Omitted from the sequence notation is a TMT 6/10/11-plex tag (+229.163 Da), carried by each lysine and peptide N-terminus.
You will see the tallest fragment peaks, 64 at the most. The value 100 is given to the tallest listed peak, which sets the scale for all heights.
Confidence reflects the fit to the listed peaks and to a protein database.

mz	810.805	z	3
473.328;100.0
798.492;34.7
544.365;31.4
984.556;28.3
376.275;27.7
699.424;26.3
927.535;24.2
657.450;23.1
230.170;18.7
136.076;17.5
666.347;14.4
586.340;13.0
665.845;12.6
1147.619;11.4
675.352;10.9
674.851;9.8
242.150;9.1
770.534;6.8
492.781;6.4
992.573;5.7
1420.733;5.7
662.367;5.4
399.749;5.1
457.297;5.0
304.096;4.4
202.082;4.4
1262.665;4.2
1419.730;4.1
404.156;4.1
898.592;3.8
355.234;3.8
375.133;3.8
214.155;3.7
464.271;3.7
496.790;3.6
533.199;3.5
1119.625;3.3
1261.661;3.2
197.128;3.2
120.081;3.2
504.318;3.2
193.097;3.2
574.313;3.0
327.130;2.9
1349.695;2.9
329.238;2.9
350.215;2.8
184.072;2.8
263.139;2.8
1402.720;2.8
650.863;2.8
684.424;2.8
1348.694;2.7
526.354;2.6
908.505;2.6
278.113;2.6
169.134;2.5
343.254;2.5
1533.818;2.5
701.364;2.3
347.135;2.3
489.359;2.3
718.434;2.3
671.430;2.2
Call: VQELVEGYNSAIQLLAPK (confidence 0.99)
Modified residues: only the fixed ones | Molecular formula: C105[13C]8H186N24[15N]2O32 | Calculated mass: 2429.3936 Da | Matched intensity: 75% | Bond coverage: 17 of 17 | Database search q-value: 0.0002 | Observed mass: 2429.393 Da | Order not shown by the fragments: none
Peak annotations:
mz,ion
136.08,imm(Y)
184.07,int. NS-H2O
202.08,int. NS
214.16,int. IQ-CO
230.17,intact tag
242.15,int. IQ
278.11,int. YN
329.24,b1
355.23,int. IQL
376.28,y1
457.30,b2
473.33,y2
526.35,y3-H2O
544.37,y3
586.34,b3
657.45,y4
671.43,a4
699.42,b4
770.53,y5
798.49,b5
898.59,y6
927.54,b6
984.56,b7
1119.63,a8
1147.62,b8
1261.66,b9
1262.67,b9 13C
1348.69,b10
1349.70,b10 13C
1419.73,b11
1420.73,b11 13C

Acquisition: Sample from Drosophila melanogaster. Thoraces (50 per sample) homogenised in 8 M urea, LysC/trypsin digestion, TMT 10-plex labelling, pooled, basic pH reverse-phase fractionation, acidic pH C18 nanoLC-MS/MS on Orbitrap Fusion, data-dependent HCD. Sample conditions: run type: fraction series; strain: w1118; material: thorax (skeletal muscle), male; mixed conditions: age 1 week and 8 weeks; fraction: 14. Proteins were digested with trypsin. Precursors were fragmented using HCD; instrument: Orbitrap Fusion.